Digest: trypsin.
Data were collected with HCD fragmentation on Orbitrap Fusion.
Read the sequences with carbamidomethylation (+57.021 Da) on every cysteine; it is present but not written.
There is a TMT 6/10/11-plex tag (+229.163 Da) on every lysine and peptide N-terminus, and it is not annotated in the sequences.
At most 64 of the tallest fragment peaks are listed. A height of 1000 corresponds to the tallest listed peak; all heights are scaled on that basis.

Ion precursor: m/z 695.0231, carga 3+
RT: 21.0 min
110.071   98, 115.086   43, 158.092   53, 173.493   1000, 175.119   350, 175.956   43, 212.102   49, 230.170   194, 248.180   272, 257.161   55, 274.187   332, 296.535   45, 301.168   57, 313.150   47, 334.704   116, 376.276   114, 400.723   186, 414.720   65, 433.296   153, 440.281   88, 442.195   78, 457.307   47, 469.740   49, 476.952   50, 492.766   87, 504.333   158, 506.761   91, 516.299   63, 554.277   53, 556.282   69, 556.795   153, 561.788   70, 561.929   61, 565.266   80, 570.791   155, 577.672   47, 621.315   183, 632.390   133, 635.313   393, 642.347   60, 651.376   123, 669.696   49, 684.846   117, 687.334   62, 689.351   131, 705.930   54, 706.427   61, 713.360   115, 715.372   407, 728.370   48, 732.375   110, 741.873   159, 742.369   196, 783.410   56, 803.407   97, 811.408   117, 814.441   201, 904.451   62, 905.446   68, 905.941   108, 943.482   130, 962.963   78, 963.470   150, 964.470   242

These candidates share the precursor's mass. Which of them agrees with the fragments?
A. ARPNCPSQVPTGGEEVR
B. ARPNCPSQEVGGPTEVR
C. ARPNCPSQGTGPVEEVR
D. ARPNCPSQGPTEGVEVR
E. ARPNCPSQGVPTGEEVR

B, that is, ARPNCPSQEVGGPTEVR. Matches (b and y ions) = 9 for A, 16 for B, 9 for C, 9 for D and 9 for E.

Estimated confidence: confident, 99%
Labelled peaks:
  175.12 y1
  274.19 y2
  301.17 y5^2
  715.37 y7
  814.44 y8
  943.48 y9
  457.31 b2
  334.70 b4^2
  414.72 b5^2
  506.76 b7^2
  570.79 b8^2
  635.31 b9^2
  684.85 b10^2
  713.36 b11^2
  741.87 b12^2
  905.45 b15^2
  158.09 y1-NH3
  257.16 y2-NH3
  440.28 b2-NH3
  651.38 b4-NH3
  811.41 b5-NH3
  561.79 b8-H2O^2
  689.35 prec-NH3^3
  212.10 int(PN)
  313.15 int(PSQ)
  442.20 int(PSQE)
  230.17 intact tag
  742.37 b12^2+i
  905.94 b15^2+i